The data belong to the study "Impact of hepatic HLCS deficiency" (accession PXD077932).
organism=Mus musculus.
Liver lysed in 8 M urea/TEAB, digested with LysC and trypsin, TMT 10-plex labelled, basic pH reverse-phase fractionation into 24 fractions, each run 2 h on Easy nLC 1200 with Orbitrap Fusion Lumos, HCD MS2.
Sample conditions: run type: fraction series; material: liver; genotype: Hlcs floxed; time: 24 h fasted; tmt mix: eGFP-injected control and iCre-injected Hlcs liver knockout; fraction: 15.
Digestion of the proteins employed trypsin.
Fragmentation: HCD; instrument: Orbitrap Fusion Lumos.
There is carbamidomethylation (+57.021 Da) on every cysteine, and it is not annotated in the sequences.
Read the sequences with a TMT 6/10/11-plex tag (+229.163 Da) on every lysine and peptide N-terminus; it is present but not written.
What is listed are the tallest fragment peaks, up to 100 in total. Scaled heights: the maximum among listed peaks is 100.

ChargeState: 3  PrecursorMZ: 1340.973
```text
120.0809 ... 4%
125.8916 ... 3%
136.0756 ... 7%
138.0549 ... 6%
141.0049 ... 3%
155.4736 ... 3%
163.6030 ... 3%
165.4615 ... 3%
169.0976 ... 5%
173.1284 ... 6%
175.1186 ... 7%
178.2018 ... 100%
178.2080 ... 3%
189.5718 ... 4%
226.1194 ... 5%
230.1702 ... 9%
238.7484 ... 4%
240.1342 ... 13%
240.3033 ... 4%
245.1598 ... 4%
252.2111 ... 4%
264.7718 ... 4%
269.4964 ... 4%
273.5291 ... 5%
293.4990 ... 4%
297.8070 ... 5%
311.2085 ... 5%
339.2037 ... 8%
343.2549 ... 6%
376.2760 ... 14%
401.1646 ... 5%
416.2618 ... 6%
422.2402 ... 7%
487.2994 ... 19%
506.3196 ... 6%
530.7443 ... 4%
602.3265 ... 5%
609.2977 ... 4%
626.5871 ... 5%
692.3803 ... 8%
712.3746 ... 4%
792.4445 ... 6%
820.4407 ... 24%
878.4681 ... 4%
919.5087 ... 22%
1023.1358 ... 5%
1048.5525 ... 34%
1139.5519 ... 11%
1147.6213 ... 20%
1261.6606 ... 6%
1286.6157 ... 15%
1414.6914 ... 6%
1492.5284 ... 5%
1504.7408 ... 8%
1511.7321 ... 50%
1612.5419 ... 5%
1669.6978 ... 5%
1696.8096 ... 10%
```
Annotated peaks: y14 = 1511.7321, b7 = 1048.5525, b5 = 820.4407, b6 = 919.5087, b8 = 1147.6213, y5 = 487.2994, y11 = 1286.6157, y10 = 1139.5519, y16 = 1696.8096, tag ion = 230.1702, b4 = 692.3803, b12 = 1504.7408, imm Y = 136.0756, y1 = 175.1186, y4 = 416.2618, a5 = 792.4445, b2 = 506.3196, y13 = 1414.6914, b1 = 343.2549, b9 = 1261.6606, y6 = 602.3265, internal-QP = 226.1194, y8 = 878.4681, imm F = 120.0809
Best hit: IYEGQVEVNGGEYNVESIDGQPGAFTCYLDAGLAR - 0.99
Modified residues: only the fixed ones; Molecular formula: C173[13C]4H267N44[15N]O60S; Calculated mass: 4019.9050 Da; Intensity explained: 53%; Bond coverage: 19 of 34; Taxon: Mus musculus; Precursor neutral mass: 4019.897 Da